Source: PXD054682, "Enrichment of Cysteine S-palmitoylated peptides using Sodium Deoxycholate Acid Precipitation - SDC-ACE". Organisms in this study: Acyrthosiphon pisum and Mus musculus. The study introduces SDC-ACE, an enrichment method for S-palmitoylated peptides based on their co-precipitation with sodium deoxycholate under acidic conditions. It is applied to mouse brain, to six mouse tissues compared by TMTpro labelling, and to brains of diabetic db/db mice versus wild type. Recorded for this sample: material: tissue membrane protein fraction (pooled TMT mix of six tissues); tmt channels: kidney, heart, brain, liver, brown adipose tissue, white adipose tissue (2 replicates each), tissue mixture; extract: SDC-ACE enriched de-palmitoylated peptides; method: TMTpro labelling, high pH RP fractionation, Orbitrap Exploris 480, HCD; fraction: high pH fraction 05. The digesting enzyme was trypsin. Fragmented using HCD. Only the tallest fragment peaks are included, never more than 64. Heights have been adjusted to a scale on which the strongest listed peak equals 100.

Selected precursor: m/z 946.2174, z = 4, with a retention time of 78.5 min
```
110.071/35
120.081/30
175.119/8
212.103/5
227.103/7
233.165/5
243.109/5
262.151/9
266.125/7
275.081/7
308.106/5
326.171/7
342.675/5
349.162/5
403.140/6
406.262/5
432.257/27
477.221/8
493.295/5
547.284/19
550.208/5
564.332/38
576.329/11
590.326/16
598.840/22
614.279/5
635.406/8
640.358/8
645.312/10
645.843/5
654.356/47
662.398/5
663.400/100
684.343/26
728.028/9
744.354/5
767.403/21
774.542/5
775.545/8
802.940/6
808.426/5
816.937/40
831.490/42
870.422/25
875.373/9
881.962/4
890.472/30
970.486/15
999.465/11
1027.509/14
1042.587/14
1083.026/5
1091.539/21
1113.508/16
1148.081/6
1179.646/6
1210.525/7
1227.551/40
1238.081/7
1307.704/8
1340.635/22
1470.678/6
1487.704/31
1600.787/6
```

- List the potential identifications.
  {"(+304.21)-TSAVPAPNHQPEVFC(+57.02)NQIFINNEWHDAVSR": "99%"}

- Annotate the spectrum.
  {"immonium H": 110.071, "immonium F": 120.081, "y1": 175.119, "internal PN": 212.103, "internal PE": 227.103, "internal NQ": 243.109, "y2": 262.151, "internal HQ": 266.125, "internal C(+57.02)N": 275.081, "internal FC(+57.02)": 308.106, "internal PEV": 326.171, "y6^2+": 342.675, "internal PNH": 349.162, "internal C(+57.02)NQ": 403.140, "b1": 406.262, "y4": 432.257, "internal PNHQ": 477.221, "b2": 493.295, "y5": 547.284, "internal FC(+57.02)NQ": 550.208, "b3": 564.332, "b9^2+": 590.326, "y10^2+": 614.279, "a4": 635.406, "internal PAPNHQ": 645.312, "b10-17^2+": 645.843, "b10^2+": 654.356, "b4": 663.400, "y6": 684.343, "y12^2+": 744.354, "b12^2+": 767.403, "b13-17^2+": 808.426, "b13^2+": 816.937, "b6": 831.490, "y7": 870.422, "b14-17^2+": 881.962, "b14^2+": 890.472, "b15^2+": 970.486, "y8": 999.465, "b16^2+": 1027.509, "b8": 1042.587, "b17-17^2+": 1083.026, "b17^2+": 1091.539, "y9": 1113.508, "b18^2+": 1148.081, "b9": 1179.646, "y10-17": 1210.525, "y10": 1227.551, "y20^2+": 1238.081, "b10": 1307.704, "y11": 1340.635, "y12-17": 1470.678, "y12": 1487.704, "y13": 1600.787}

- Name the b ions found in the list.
  b1, b2, b3, b4, b6, b8, b9, b10, b12, b13, b14, b15, b16, b17 and b18.

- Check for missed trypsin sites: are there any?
  None.